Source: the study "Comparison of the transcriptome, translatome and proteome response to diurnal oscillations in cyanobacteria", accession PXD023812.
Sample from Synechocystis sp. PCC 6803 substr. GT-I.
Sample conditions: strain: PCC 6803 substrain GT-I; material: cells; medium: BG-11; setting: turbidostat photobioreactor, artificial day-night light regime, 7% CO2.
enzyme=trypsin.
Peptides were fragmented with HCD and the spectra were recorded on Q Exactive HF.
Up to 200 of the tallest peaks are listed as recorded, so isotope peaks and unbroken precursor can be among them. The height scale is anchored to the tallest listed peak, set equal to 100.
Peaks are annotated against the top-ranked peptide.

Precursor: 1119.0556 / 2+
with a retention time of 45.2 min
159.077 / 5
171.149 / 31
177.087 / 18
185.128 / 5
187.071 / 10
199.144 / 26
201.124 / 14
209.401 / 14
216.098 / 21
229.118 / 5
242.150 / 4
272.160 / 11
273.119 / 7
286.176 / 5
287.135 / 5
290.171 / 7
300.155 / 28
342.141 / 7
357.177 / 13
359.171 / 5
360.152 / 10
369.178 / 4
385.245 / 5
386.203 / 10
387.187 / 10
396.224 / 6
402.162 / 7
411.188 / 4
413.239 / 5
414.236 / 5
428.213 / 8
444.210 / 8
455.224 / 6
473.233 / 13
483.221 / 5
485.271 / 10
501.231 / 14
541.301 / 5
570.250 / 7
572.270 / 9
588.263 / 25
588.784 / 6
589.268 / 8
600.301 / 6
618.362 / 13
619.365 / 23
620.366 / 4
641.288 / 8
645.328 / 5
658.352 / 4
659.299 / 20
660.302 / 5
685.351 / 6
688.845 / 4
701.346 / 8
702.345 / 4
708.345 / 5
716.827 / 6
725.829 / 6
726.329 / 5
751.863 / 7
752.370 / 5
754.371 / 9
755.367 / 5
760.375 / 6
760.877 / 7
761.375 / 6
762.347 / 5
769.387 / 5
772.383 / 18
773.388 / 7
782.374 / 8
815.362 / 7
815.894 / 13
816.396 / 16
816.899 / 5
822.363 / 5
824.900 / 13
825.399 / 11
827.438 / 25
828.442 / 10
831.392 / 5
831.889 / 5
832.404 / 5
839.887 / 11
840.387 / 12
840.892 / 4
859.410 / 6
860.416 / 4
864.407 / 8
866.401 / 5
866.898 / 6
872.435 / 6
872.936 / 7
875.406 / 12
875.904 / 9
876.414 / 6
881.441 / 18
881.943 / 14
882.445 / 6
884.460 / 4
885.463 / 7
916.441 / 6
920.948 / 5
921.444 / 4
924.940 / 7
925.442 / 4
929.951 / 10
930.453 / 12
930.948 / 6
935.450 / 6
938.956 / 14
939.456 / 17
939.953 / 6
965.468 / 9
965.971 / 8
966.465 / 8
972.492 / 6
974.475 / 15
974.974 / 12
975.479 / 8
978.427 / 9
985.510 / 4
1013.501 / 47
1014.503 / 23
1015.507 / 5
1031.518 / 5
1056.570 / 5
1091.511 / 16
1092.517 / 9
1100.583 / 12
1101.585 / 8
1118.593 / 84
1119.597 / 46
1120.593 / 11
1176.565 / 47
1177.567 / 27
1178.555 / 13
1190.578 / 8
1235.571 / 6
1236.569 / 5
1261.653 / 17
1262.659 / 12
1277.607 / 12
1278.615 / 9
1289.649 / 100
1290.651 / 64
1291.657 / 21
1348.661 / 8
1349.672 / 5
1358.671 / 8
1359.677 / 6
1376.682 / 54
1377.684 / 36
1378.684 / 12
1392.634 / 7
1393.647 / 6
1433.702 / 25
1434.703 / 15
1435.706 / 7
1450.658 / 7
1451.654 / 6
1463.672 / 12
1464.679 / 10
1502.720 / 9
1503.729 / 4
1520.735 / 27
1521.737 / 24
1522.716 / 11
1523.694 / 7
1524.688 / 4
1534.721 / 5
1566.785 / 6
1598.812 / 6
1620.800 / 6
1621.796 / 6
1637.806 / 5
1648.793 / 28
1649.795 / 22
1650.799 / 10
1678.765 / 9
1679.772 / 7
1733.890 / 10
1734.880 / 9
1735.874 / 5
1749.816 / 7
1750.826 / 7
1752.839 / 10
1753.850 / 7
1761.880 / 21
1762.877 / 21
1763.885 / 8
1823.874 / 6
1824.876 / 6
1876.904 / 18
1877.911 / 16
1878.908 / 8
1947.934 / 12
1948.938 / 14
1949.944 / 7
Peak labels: 177.09 is y2; 290.17 is y3; 1566.79 is y15; 1637.81 is y16; 1752.84 is y17; 1823.87 is y18; 199.14 is b2; 286.18 is b3; 414.24 is b4; 485.27 is b5; 600.30 is b6; 827.44 is b8; 884.46 is b9; 1013.50 is b10; 1176.57 is b11; 588.78 is b11²⁺; 1289.65 is b12; 645.33 is b12²⁺; 1376.68 is b13; 688.85 is b13²⁺; 1433.70 is b14; 1520.74 is b15; 760.88 is b15²⁺; 1648.79 is b16; 824.90 is b16²⁺; 1761.88 is b17; 881.44 is b17²⁺; 1876.90 is b18; 938.96 is b18²⁺; 1947.93 is b19; 974.48 is b19²⁺; 159.08 is y2-H2O; 272.16 is y3-H2O; 930.45 is y10-H2O; 1620.80 is y16-NH3; 396.22 is b4-H2O; 1358.67 is b13-H2O; 708.35 is b14-H2O²⁺; 1502.72 is b15-H2O; 751.86 is b15-H2O²⁺; 815.89 is b16-H2O²⁺; 872.44 is b17-H2O²⁺; 929.95 is b18-H2O²⁺; 965.47 is b19-H2O²⁺; 171.15 is a2; 985.51 is a10; 1261.65 is a12; 1733.89 is a17; 185.13 is internal AL; 187.07 is internal AD; 201.12 is internal LS; 216.10 is internal SQ; 229.12 is internal LD; 242.15 is internal QL; 273.12 is internal GSQ; 287.14 is internal SQA; 300.16 is internal LDA; 357.18 is internal QLD; 360.15 is internal SGSQ; 386.20 is internal VSQA; 387.19 is internal DALS; 402.16 is internal SQAD; 413.24 is internal LDAL; 428.21 is internal QLDA; 444.21 is internal SQLD; 752.37 is b15-H2O²⁺+i; 761.38 is b15²⁺+i; 816.40 is b16-H2O²⁺+i; 816.90 is b16-H2O²⁺+2i; 825.40 is b16²⁺+i; 828.44 is b8+i; 872.94 is b17-H2O²⁺+i; 881.94 is b17²⁺+i; 882.45 is b17²⁺+2i; 939.46 is b18²⁺+i; 939.95 is b18²⁺+2i; 965.97 is b19-H2O²⁺+i; 966.47 is b19-H2O²⁺+2i; 974.97 is b19²⁺+i; 975.48 is b19²⁺+2i; 1014.50 is b10+i; 1015.51 is b10+2i; 1177.57 is b11+i; 1262.66 is a12+i; 1290.65 is b12+i; 1291.66 is b12+2i; 1359.68 is b13-H2O+i; 1377.68 is b13+i; 1378.68 is b13+2i; 1434.70 is b14+i; 1435.71 is b14+2i; 1503.73 is b15-H2O+i; 1521.74 is b15+i; 1621.80 is y16-NH3+i; 1649.80 is b16+i; 1650.80 is b16+2i; 1734.88 is a17+i; 1735.87 is a17+2i; 1753.85 is y17+i; 1762.88 is b17+i; 1763.89 is b17+2i; 1824.88 is y18+i; 1877.91 is b18+i; 1878.91 is b18+2i; 1948.94 is b19+i; 1949.94 is b19+2i
Assignment: VVSQADARGEYLSGSQLDALSA 99%
Monoisotopic mass: 2236.0972 Da
Matched intensity: 63%
Bonds covered: 19 of 21
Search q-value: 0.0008
Organism: Synechocystis sp.
Neutral mass: 2236.097 Da
Cleavage: one end was not made by the enzyme
Stretches of unproven order: S21-A22